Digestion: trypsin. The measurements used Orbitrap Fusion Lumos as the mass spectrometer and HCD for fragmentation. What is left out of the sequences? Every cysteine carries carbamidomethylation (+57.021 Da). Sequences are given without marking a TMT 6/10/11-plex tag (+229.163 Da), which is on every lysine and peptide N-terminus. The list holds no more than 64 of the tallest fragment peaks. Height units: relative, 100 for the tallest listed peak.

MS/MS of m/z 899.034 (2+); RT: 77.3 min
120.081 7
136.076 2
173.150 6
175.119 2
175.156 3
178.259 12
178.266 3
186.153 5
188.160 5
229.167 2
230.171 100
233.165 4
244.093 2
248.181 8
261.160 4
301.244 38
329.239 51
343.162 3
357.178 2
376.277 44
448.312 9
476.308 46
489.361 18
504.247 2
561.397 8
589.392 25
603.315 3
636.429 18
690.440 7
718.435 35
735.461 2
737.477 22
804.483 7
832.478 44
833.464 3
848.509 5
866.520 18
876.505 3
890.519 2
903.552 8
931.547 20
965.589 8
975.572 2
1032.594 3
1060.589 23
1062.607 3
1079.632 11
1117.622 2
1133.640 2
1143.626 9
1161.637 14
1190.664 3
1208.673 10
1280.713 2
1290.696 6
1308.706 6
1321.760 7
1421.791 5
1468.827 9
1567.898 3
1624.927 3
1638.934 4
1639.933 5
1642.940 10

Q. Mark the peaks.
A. y1 +K 376.277, y2 +I 489.361, y3 +F 636.429, y4 +T 737.477, y5 +E 866.520, y6 +V 965.589, y7 +N 1079.632, y8 +E 1208.673, y9 +L 1321.760, y10 +F 1468.827, b1 +V 329.239, b2 +F 476.308, b3 +L 589.392, b4 +E 718.435, b5 +N 832.478, b6 +V 931.547, b7 +E 1060.589, b8 +T 1161.637, b9 +F 1308.706, b10 +I 1421.791, y5-H2O 848.509, y7-NH3 1062.607, y8-H2O 1190.664, b8-H2O 1143.626, b9-H2O 1290.696, a1 301.244, a2 448.312, a3 561.397, a4 690.440, a5 804.483, a6 903.552, a7 1032.594, a8 1133.640, a9 1280.713, precursor-NH3(2+) 890.519, int FL-CO 233.165, int EN 244.093, int FL 261.160, int ENV 343.162, int LEN 357.178, int FLEN 504.247, imm. F 120.081, tag ion 230.171

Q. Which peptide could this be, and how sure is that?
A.
  VFLENVETFIK | firm, 99%

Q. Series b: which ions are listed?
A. b1, b2, b3, b4, b5, b6, b7, b8, b9 and b10.

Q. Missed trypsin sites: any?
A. No, none.

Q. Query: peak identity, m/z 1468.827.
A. The signal at m/z 1468.827 is annotated y10: the last 10 residues (FLENVETFIK), charge 1+.